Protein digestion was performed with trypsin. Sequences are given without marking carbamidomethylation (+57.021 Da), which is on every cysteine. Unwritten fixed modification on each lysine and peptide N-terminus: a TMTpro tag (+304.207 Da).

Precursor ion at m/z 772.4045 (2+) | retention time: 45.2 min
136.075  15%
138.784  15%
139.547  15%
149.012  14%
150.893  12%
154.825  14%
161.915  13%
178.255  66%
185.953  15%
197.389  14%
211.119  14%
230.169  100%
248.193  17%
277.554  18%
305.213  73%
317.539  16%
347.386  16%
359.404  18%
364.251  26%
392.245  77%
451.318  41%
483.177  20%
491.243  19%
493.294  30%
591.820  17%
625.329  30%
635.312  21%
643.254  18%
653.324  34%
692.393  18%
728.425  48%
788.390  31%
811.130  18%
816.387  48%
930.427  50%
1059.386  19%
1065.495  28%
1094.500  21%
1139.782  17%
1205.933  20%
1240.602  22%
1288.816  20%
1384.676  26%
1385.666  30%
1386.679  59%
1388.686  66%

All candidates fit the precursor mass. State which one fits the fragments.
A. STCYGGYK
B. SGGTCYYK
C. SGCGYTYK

A; STCYGGYK.

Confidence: almost certain, 99%
Identified fragments: immonium Y at 136.075; whole tag at 305.213; a1 at 364.251; b1 at 392.245; y1 at 451.318; b2 at 493.294; a3 at 625.329; b3-H2O at 635.312; b3 at 653.324; y4 at 728.425; a4 at 788.390; b4 at 816.387; b6 at 930.427